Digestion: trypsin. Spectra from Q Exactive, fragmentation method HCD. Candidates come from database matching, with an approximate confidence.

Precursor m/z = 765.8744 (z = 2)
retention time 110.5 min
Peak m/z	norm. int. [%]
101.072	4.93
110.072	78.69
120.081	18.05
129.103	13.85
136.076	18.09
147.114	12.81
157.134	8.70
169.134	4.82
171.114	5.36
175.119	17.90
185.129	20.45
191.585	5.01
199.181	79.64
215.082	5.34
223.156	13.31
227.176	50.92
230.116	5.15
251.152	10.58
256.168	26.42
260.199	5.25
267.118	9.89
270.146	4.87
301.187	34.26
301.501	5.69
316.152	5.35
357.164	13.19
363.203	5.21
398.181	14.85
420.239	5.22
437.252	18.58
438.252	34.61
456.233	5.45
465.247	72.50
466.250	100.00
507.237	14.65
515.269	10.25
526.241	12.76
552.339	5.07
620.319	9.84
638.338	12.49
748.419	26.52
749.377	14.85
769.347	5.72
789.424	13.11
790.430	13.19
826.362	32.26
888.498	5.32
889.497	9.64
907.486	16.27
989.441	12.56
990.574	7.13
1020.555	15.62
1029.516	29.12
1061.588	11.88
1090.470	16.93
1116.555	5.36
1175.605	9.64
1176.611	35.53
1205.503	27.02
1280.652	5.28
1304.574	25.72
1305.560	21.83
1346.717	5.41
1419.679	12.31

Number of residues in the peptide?
A total of 16 residues.

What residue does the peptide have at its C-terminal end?
Alanine (A).

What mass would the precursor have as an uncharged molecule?
Neutral mass = 2 × (m/z − 1.00728) = 1529.734 Da.

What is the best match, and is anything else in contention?
IIVDTYGGWGAHGGGA
Confidence in the match: confident, 99%

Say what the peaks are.
* 110.07 = imm(H)
* 136.08 = imm(Y)
* 199.18 = a2+
* 227.18 = b2+
* 316.15 = VDT internal
* 398.18 = y5+
* 526.24 = y7+
* 769.35 = y9+
* 826.36 = y10+
* 989.44 = y11+
* 1090.47 = y12+
* 1205.50 = y13+
* 1304.57 = y14+